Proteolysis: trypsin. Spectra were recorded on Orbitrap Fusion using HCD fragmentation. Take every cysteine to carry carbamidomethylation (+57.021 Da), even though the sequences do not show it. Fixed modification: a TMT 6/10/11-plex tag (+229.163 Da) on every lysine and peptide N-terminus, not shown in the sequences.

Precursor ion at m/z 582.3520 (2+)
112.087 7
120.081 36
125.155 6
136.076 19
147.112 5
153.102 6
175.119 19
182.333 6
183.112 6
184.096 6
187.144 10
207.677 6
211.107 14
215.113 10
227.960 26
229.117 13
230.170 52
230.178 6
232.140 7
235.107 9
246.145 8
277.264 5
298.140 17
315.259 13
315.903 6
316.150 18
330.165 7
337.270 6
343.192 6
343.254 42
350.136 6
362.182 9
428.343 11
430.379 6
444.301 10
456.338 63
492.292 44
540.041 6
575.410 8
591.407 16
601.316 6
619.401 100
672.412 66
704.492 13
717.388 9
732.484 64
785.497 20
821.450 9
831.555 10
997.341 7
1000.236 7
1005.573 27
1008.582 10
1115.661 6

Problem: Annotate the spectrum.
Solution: y1 175.119, y2 232.140, y4 492.292, y7 821.450, b1 343.254, b2 444.301, b4 672.412, b5 785.497, y2-17 215.113, y3-17 362.182, a1 315.259, internal-TLD 330.165, imm R-17 112.087, imm F 120.081, whole tag 230.170

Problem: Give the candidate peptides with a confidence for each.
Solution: LTLDLFGR
Match confidence: almost certain
Other candidates: none found